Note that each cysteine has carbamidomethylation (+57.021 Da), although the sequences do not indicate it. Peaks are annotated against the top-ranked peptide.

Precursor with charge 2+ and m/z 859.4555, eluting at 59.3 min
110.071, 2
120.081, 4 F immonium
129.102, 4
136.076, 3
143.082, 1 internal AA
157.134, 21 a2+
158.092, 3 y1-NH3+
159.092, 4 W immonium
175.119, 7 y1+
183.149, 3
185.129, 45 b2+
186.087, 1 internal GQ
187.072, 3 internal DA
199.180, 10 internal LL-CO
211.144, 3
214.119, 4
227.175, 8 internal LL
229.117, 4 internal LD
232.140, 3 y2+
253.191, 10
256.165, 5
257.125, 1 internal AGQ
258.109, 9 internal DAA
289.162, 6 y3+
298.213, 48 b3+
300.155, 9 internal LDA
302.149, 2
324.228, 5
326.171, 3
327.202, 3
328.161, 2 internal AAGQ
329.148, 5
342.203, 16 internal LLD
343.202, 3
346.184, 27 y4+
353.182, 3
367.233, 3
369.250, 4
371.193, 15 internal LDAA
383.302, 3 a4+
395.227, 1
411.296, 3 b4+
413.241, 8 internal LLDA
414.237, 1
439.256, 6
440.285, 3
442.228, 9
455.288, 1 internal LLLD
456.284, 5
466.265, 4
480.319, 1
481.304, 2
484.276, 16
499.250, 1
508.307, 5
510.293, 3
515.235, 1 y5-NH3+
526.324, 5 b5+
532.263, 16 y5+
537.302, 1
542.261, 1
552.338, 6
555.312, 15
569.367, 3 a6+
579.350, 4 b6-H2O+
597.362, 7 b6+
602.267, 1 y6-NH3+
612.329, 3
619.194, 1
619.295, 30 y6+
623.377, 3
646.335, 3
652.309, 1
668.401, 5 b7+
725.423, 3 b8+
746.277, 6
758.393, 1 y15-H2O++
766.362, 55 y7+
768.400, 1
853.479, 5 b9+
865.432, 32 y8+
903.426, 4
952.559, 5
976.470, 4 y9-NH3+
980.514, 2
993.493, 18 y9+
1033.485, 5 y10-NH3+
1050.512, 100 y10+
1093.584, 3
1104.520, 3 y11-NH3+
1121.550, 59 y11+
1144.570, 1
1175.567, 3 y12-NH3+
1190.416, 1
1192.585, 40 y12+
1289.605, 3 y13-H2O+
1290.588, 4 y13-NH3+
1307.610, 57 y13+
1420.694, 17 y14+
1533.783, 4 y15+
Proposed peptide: ALLLDAAGQVFSWGGGR 99%
Mods: none
Formula: C78H120N22O22
Source protein: RCC1 domain-containing protein 1 (RCCD1, A6NED2)
Protein positions: 170-186
Protein's organism: Homo sapiens
Residues the ladder does not order: A1-L2

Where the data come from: Organism of origin: Homo sapiens. The data were collected using HCD fragmentation.